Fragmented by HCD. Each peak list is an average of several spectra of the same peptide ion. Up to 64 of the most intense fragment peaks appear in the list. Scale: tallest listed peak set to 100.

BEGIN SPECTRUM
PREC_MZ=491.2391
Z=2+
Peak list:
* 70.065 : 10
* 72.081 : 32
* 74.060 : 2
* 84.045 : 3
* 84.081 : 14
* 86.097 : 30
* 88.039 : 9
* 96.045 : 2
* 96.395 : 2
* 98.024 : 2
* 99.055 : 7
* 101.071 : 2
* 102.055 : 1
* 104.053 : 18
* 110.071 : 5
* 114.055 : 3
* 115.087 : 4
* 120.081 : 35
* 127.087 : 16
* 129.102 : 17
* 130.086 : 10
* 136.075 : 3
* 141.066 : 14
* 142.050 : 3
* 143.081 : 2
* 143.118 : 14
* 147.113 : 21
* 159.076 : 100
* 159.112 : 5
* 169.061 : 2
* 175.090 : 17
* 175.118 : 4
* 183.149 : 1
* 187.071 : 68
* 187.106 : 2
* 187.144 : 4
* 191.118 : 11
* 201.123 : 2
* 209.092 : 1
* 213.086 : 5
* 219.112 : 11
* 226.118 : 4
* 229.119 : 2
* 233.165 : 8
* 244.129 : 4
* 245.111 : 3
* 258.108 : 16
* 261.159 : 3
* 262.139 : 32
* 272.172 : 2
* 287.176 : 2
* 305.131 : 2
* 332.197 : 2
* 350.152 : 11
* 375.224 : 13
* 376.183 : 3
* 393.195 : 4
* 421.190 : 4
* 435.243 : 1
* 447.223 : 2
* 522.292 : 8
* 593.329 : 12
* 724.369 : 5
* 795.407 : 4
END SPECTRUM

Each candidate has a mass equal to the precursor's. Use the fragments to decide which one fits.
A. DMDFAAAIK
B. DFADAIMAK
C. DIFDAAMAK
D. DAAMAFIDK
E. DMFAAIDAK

Choice D (DAAMAFIDK). Matches among the b and y ions: 1 for A, 1 for B, 3 for C, 9 for D and 1 for E.

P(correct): 99%
Labelled peaks: 147.113 y1; 262.139 y2; 375.224 y3; 522.292 y4; 593.329 y5; 724.369 y6; 795.407 y7; 187.071 b2; 258.108 b3; 129.102 y1-H2O; 130.086 y1-NH3; 244.129 y2-H2O; 245.111 y2-NH3; 169.061 b2-H2O; 88.039 a1; 159.076 a2; 115.087 int(AA-CO); 143.081 int(AA); 191.118 int(AF-CO); 201.123 int(ID-CO); 219.112 int(AF); 229.119 int(ID); 233.165 int(FI-CO); 261.159 int(FI); 332.197 int(AFI); 350.152 int(MAF); 376.183 int(FID); 421.190 int(AMAF); 447.223 int(AFID); 84.081 Imm-K-NH3; 86.097 Imm-L/I; 104.053 Imm-M; 120.081 Imm-F